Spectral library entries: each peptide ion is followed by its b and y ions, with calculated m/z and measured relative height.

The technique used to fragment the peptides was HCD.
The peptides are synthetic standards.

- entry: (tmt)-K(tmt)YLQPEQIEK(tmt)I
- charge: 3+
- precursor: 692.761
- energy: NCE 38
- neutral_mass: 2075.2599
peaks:
294.218[8] "b1^2"
375.749[24] "b2^2"
432.291[53] "b3^2"
489.360[25] "y2"
496.321[100] "b4^2"
543.324[7] "y7^2"
544.847[2] "b5^2"
587.428[9] "b1"
609.368[29] "b6^2"
618.402[39] "y3"
673.398[27] "b7^2"
729.940[5] "b8^2"
731.486[22] "y4"
750.491[9] "b2"
794.461[7] "b9^2"
859.545[15] "y5"
863.576[14] "b3"
988.588[7] "y6"
991.634[20] "b4"
1085.640[32] "y7"
1213.699[2] "y8"
1217.729[2] "b6"
1345.788[2] "b7"
1489.846[1] "y10"
//

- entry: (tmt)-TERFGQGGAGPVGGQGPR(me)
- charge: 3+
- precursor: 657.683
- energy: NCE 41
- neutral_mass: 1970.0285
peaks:
172.108[27] "y3^2"
189.135[24] "y1"
236.137[7] "y4^2"
286.187[16] "y2"
293.159[4] "y6^2"
308.684[16] "b3^2"
331.218[22] "b1"
342.693[4] "y7^2"
343.209[20] "y3"
382.219[3] "b4^2"
391.219[15] "y8^2"
410.729[6] "b5^2"
419.730[5] "y9^2"
460.260[33] "b2"
471.267[6] "y4"
474.759[9] "b6^2"
503.269[7] "b7^2"
528.289[18] "y5"
531.780[21] "b8^2"
567.299[22] "b9^2"
576.299[3] "y13^2"
585.310[93] "y6"
595.809[100] "b10^2"
616.362[3] "b3"
644.336[20] "b11^2"
684.379[38] "y7"
693.870[21] "b12^2"
722.381[21] "b13^2"
750.891[19] "b14^2"
756.395[20] "y16^2"
781.432[44] "y8"
814.921[9] "b15^2"
820.451[9] "b5"
820.916[9] "y17^2"
838.453[42] "y9"
843.431[7] "b16^2"
909.490[14] "y10"
948.510[2] "b6"
966.512[14] "y11"
1023.533[32] "y12"
1062.553[4] "b8"
1133.590[5] "b9"
1151.592[4] "y13"
1190.612[15] "b10"
1208.613[16] "y14"
1355.682[9] "y15"
1500.776[3] "b14"
//

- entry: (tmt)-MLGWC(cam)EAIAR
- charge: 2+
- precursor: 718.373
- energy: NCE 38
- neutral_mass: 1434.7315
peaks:
175.119[100] "y1"
246.156[14] "y2"
359.240[4] "y3"
361.211[88] "b1"
430.277[47] "y4"
474.295[32] "b2"
531.316[27] "b3"
559.320[7] "y5"
717.396[27] "b4"
719.350[14] "y6"
877.426[11] "b5"
905.430[7] "y7"
962.451[31] "y8"
1006.469[24] "b6"
1075.535[29] "y9"
1077.506[28] "b7"
1190.590[9] "b8"
1261.627[7] "b9"
//

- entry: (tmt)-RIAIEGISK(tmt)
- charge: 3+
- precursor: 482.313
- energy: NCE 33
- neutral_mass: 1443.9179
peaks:
193.639[11] "b1^2"
232.158[6] "y2^2"
250.181[3] "b2^2"
285.700[18] "b3^2"
288.700[2] "y3^2"
342.242[10] "b4^2"
376.276[23] "y1"
386.271[4] "b1"
406.763[62] "b5^2"
435.274[43] "b6^2"
463.308[100] "y2"
491.816[17] "b7^2"
535.332[5] "b8^2"
570.393[3] "b3"
576.392[7] "y3"
633.413[25] "y4"
683.477[2] "b4"
762.456[8] "y5"
812.519[4] "b5"
869.541[8] "b6"
875.540[1] "y6"
982.625[2] "b7"
1069.657[1] "b8"
//

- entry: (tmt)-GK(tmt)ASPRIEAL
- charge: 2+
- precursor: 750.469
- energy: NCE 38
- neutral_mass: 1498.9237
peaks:
203.139[4] "y2"
287.192[6] "b1"
528.340[54] "b6^2"
584.882[7] "b7^2"
607.377[7] "y9^2"
644.450[11] "b2"
649.403[100] "b8^2"
684.922[29] "b9^2"
698.420[23] "y6"
715.487[13] "b3"
785.452[14] "y7"
802.519[15] "b4"
856.489[16] "y8"
//

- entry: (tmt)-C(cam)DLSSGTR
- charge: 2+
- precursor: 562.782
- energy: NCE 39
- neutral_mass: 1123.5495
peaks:
175.119[65] "y1"
390.201[12] "b1"
420.220[5] "y4"
505.228[100] "b2"
507.252[12] "y5"
618.312[28] "b3"
620.336[82] "y6"
705.344[29] "b4"
735.363[24] "y7"
792.376[16] "b5"
849.397[23] "b6"
950.445[15] "b7"
//